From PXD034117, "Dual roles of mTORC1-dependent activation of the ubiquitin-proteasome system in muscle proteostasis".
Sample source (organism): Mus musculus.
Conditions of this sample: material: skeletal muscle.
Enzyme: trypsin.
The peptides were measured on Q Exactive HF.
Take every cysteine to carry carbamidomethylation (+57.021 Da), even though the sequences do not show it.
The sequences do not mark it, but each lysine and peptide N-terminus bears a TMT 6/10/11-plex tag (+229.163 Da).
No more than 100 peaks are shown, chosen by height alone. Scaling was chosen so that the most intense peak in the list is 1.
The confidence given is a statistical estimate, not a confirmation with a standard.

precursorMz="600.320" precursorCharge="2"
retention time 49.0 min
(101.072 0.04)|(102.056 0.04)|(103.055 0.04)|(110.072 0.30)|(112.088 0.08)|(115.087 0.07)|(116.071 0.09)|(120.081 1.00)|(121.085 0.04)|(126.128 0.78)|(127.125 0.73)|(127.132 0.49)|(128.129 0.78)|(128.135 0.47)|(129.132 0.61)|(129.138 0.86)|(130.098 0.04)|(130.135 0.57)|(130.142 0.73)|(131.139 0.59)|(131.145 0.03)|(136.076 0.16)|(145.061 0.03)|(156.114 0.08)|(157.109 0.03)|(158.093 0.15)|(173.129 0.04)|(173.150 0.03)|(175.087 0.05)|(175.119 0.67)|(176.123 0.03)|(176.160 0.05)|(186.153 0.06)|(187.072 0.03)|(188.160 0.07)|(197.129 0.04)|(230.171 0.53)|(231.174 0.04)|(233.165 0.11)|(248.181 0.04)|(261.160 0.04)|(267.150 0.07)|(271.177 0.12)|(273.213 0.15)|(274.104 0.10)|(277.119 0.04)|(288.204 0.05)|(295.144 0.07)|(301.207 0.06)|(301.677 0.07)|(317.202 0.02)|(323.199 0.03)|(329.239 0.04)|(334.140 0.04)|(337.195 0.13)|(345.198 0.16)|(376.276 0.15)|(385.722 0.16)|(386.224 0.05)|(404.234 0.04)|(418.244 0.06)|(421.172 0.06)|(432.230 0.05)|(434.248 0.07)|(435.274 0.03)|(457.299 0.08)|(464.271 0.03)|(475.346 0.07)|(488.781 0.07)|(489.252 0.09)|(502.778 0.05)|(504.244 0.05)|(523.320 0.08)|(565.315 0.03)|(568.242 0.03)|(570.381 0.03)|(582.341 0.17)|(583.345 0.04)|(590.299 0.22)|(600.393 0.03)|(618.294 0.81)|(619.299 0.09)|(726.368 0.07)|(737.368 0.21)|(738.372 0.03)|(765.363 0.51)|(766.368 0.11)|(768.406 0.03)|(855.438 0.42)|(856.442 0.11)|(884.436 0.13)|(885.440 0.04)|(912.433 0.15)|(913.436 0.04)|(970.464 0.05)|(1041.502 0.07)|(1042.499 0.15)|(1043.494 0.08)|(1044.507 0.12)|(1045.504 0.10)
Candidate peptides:
- DSGEFFIR: 99%
Mods: only the fixed ones; Monoisotopic mass: 1198.6185 Da; Bonds covered: 7 of 7; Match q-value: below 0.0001; Taxon: Mus musculus; Observed mass: 1198.625 Da; Order not fixed by the main ion series: none
Ion assignments:
m/z 102.056: immonium E
m/z 112.088: immonium R-NH3
m/z 120.081: immonium F
m/z 121.085: immonium F M+1
m/z 126.128: reporter
m/z 127.125: reporter
m/z 127.132: reporter
m/z 128.129: reporter
m/z 128.135: reporter
m/z 129.132: reporter
m/z 129.138: reporter
m/z 130.135: reporter
m/z 130.142: reporter
m/z 131.139: reporter
m/z 131.145: reporter
m/z 145.061: internal SG
m/z 157.109: y1-H2O
m/z 158.093: y1-NH3
m/z 175.119: y1
m/z 176.123: y1 M+1
m/z 187.072: internal GE
m/z 230.171: whole tag
m/z 231.174: whole tag M+1
m/z 233.165: internal FI-CO
m/z 261.160: internal FI
m/z 267.150: internal FF-CO
m/z 271.177: y2-NH3
m/z 274.104: internal SGE
m/z 277.119: internal EF
m/z 288.204: y2
m/z 295.144: internal FF
m/z 317.202: a1
m/z 334.140: internal GEF
m/z 345.198: b1
m/z 404.234: a2
m/z 418.244: y3-NH3
m/z 421.172: internal SGEF
m/z 432.230: b2
m/z 435.274: y3
m/z 489.252: b3
m/z 565.315: y4-NH3
m/z 582.341: y4
m/z 583.345: y4 M+1
m/z 590.299: a4
m/z 618.294: b4
m/z 619.299: b4 M+1
m/z 737.368: a5
m/z 738.372: a5 M+1
m/z 765.363: b5
m/z 766.368: b5 M+1
m/z 768.406: y6
m/z 855.438: y7
m/z 856.442: y7 M+1
m/z 884.436: a6
m/z 885.440: a6 M+1
m/z 912.433: b6
m/z 913.436: b6 M+1